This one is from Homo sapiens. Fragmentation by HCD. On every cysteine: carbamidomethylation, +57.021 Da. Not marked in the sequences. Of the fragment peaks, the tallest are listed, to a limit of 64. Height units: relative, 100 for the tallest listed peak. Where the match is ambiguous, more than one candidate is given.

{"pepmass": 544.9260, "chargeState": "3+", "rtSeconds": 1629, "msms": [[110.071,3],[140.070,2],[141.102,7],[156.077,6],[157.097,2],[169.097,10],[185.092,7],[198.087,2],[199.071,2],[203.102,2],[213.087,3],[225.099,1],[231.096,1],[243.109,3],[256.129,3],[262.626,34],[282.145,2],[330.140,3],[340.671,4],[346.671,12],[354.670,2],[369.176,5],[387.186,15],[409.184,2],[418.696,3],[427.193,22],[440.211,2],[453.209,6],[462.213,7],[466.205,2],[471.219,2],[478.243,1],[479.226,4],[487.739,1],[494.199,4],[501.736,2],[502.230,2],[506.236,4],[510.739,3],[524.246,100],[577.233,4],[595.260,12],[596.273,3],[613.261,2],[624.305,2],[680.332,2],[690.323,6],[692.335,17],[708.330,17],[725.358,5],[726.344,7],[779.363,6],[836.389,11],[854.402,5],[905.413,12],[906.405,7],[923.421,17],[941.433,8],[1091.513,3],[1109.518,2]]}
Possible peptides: {"ETGSHTLQSPAPPSSH": "near certain"}
Modifications: none | Chemical formula: C68H105N21O26 | Theoretical neutral mass: 1631.7540 Da | Precursor mass error: +1.4 ppm | Bonds covered: 10 of 15 | From protein: Protein Daple (CCDC88C, Q9P219) | Position in protein: 1839-1854 | Taxon: Homo sapiens | Neutral mass: 1631.756 Da | Order not fixed by the main ion series: E1-T2, G3-T6, P10-A11
Fragment assignments: H immonium = 110.071; internal PA-CO = 141.102; y_1 = 156.077; internal SP-CO = 157.097; internal PA = 169.097; internal SP = 185.092; a_2 = 203.102; b_2-H2O = 213.087; y_2-H2O = 225.099; b_2 = 231.096; y_2 = 243.109; internal SPA = 256.129; y_5++ = 262.626; internal PPS = 282.145; y_3 = 330.140; y_7++ = 346.671; b_7-H2O++ = 354.670; internal PPSS = 369.176; y_4-H2O = 409.184; b_8-H2O++ = 418.696; y_4 = 427.193; b_9-H2O++ = 462.213; b_9++ = 471.219; b_5-H2O = 494.199; y_5-H2O = 506.236; b_10-H2O++ = 510.739; y_5 = 524.246; b_6 = 613.261; y_7 = 692.335; b_7-H2O = 708.330; b_7 = 726.344; y_8 = 779.363; b_8-H2O = 836.389; b_8 = 854.402; b_9-H2O = 923.421; b_9 = 941.433; b_11-H2O = 1091.513; b_11 = 1109.518